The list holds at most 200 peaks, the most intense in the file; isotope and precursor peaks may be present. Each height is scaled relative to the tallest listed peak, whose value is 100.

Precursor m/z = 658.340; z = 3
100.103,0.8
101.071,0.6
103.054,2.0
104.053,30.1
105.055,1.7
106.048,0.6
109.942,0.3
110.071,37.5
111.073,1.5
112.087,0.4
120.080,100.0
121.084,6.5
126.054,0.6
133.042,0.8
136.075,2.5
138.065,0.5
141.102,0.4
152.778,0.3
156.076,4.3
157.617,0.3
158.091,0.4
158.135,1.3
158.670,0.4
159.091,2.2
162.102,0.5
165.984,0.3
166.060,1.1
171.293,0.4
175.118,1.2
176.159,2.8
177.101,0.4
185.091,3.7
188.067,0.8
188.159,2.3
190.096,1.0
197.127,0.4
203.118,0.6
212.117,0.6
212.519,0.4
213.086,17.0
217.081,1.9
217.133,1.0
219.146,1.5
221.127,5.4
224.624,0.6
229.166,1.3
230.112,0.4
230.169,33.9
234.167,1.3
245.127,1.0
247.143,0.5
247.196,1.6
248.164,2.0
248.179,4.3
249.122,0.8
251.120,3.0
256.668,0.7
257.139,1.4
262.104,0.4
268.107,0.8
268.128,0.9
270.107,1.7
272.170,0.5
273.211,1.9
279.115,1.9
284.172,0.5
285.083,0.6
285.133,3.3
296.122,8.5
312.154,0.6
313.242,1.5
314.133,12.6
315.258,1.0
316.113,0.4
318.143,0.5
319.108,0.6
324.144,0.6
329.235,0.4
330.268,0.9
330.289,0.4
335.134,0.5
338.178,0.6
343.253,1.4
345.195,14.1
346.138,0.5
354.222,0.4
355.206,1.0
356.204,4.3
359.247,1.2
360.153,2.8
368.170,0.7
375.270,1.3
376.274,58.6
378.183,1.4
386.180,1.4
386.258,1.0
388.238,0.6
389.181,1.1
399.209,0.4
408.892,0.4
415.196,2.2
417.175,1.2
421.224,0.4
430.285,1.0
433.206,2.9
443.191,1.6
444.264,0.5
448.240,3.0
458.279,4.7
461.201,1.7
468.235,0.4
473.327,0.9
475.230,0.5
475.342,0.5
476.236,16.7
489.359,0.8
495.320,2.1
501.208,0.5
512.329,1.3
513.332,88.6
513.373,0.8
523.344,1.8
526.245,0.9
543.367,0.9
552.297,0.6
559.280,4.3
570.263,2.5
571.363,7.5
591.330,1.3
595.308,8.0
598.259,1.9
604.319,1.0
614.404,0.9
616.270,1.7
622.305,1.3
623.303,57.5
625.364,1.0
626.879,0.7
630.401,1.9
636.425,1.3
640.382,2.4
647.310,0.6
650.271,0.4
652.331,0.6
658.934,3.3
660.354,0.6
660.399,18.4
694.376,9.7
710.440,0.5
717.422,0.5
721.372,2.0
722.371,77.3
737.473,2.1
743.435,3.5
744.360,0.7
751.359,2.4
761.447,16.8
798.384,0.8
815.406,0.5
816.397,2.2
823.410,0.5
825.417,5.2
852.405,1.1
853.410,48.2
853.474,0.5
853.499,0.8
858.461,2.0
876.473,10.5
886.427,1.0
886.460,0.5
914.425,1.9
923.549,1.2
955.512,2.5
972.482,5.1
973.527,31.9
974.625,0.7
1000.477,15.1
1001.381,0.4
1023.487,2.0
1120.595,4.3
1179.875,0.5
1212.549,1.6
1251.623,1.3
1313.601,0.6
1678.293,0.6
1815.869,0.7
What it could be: {"(+229.16)-DMFVMFPDTFHK(+229.16)": "confident"}
Monoisotopic mass: 1971.9993 Da
Cleavages seen: 11 of 11
Ions assigned:
mz,ion
104.053,imm(M)
105.055,imm(M) 13C
110.071,imm(H)
111.073,imm(H) 13C
120.080,imm(F)
121.084,imm(F) 13C
185.091,int PD-28
213.086,int PD
217.081,int DT
217.133,int FP-28
219.146,int FV-28
221.127,int TF-28
230.169,intact tag
245.127,int FP
247.143,int FV
249.122,int TF
251.120,int MF-28
257.139,int FH-28
279.115,int MF
285.133,int FH
296.122,int PDT-18
314.133,int PDT
345.195,b1
359.247,y1-17
360.153,int FPD
368.170,int TFH-18
376.274,y1
378.183,int MFV
386.180,int TFH
448.240,a2
461.201,int FPDT
476.236,b2
495.320,y2-18
501.208,int DTFH
513.332,y2
595.308,a3
598.259,int PDTFH
623.303,b3
652.331,parent-18^3+
660.399,y3
694.376,a4
722.371,b4
743.435,y4-18
761.447,y4
825.417,a5
853.410,b5
858.461,y5-18
876.473,y5
955.512,y6-18
972.482,a6
973.527,y6
1000.477,b6
1120.595,y7
1212.549,b8
1251.623,y8
1313.601,b9

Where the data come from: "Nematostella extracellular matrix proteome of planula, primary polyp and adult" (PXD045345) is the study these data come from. Sample source (organism): Nematostella vectensis. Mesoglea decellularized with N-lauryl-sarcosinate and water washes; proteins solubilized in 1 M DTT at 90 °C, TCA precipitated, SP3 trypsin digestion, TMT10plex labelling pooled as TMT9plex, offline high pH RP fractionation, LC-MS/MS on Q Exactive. Sample conditions: material: decellularized mesoglea (extracellular matrix). Digestion: trypsin. Acquisition instrument: Q Exactive.